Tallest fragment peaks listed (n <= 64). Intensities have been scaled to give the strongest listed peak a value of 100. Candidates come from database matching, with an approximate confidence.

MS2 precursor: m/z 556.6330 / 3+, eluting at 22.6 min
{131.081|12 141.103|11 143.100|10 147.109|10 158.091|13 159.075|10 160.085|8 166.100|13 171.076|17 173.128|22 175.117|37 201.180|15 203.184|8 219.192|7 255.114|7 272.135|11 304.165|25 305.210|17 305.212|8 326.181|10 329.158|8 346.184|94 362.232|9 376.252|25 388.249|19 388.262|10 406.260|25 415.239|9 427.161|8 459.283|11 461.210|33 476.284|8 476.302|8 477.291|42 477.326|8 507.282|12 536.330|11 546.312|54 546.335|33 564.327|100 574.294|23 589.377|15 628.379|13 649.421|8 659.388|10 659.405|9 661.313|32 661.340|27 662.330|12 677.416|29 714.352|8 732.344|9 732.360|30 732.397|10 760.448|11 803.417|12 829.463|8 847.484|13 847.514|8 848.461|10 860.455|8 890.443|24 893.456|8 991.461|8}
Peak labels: y1 = 175.12 | y3 = 346.18 | y4 = 461.21 | y5 = 574.29 | y7 = 732.36 | y9 = 890.44 | y10 = 991.46 | b1 = 406.26 | b2 = 477.29 | b3 = 564.33 | b4 = 677.42 | y1-NH3 = 158.09 | y2-NH3 = 272.14 | y3-NH3 = 329.16 | y7-H2O = 714.35 | b2-H2O = 459.28 | b3-H2O = 546.31 | b4-H2O = 659.41 | b5-H2O = 760.45 | b6-H2O = 847.48 | a3 = 536.33 | a4 = 649.42 | int. AS-CO = 131.08 | int. AS = 159.08 | whole tag = 305.21
Proposed peptide: (itraq8)-TASLTSAASIDGNR
Confidence in the match: 99%
Lower-ranked matches: none close
Calculated mass: 1666.8793 Da | Intensity explained: 55% | Backbone bonds with an ion: 10 of 13 | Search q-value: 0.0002 | Protein match: NDRG family member 2 (NDRG2, A0ABI7Y0K3) | Position in protein: 350-363 | Observed mass: 1666.877 Da

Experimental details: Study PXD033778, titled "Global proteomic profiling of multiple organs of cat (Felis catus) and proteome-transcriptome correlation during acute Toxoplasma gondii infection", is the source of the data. Species of origin: Felis catus. Sample details: time: 7 days post-infection. Cleavage enzyme: trypsin. Instrument for these spectra: TripleTOF 5600.